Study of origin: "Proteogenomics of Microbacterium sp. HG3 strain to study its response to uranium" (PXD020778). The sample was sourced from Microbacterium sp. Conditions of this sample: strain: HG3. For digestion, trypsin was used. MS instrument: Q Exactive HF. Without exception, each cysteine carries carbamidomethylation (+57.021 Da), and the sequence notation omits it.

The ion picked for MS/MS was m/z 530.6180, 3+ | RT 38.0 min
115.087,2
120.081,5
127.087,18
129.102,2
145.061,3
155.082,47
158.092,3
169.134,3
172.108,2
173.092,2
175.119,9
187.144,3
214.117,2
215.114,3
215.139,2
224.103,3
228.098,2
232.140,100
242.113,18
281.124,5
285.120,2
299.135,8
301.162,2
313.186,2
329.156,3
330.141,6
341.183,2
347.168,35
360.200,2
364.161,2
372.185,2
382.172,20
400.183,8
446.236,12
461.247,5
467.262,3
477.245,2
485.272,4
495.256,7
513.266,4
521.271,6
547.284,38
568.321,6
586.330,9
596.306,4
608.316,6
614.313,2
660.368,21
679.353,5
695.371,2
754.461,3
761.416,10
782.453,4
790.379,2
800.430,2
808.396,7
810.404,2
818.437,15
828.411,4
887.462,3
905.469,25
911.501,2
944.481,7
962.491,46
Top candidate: LRGATSPVEAFTQGR 0.99
Modifications: none; Theoretical neutral mass: 1588.8322 Da; Share of listed intensity explained: 32%; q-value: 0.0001
Peak assignments:
115.087,2 ?
120.081,5 imm(F)
127.087,18 b2-NH3++
129.102,2 ?
145.061,3 ?
155.082,47 ?
158.092,3 y1-NH3
169.134,3 ?
172.108,2 ?
173.092,2 ?
175.119,9 y1
187.144,3 ?
214.117,2 ?
215.114,3 y2-NH3
215.139,2 ?
224.103,3 ?
228.098,2 ?
232.140,100 y2
242.113,18 ?
281.124,5 ?
285.120,2 ?
299.135,8 ?
301.162,2 ?
313.186,2 ?
329.156,3 ?
330.141,6 ?
341.183,2 ?
347.168,35 ?
360.200,2 y3
364.161,2 ?
372.185,2 ?
382.172,20 ?
400.183,8 ?
446.236,12 ?
461.247,5 y4
467.262,3 ?
477.245,2 ?
485.272,4 ?
495.256,7 ?
513.266,4 ?
521.271,6 ?
547.284,38 ?
568.321,6 b6-H2O
586.330,9 b6
596.306,4 ?
608.316,6 y5
614.313,2 ?
660.368,21 ?
679.353,5 y6
695.371,2 ?
754.461,3 a8
761.416,10 ?
782.453,4 b8
790.379,2 y7-H2O
800.430,2 ?
808.396,7 y7
810.404,2 ?
818.437,15 ?
828.411,4 ?
887.462,3 ?
905.469,25 ?
911.501,2 b9
944.481,7 ?
962.491,46 ?